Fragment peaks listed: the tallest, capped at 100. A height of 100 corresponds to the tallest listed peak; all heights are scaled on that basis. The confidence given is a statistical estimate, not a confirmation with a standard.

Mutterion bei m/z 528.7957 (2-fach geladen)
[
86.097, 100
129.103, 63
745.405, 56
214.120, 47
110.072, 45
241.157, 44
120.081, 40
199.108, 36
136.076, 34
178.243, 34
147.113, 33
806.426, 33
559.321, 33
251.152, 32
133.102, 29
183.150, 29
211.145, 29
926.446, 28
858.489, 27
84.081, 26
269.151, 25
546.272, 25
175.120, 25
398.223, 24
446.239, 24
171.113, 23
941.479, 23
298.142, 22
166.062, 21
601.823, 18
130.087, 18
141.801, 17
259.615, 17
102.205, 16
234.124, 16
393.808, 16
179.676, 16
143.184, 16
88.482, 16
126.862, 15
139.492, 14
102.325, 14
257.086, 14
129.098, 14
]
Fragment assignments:
* 147.113 = y1 +K
* 446.239 = y4 +NAN
* 559.321 = y5 +L
* 745.405 = y6 +W
* 858.489 = y7 +L
* 199.108 = b2 +TP
* 129.103 = y1-H2O
* 130.087 = y1-NH3
* 171.113 = a2
* 84.081 = immonium K-NH3
* 86.097 = immonium L/I
Assignment: TPLWLNANK [0.99]
PTMs: none
Molecular formula: C49H77N13O13
Monoisotopic mass: 1055.5764 Da
Precursor error: +0.4 ppm
Neutral mass: 1055.577 Da

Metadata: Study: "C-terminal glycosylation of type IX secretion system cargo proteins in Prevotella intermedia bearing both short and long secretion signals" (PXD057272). Biological source: Prevotella intermedia ATCC 25611 = DSM 20706. Sample details: strain: ATCC 25611; medium: brain-heart infusion and tryptic soy broth with hemin, vitamin K and cysteine; time: 24 h growth. Enzyme: trypsin. The experiment used Orbitrap Fusion Lumos as its mass spectrometer.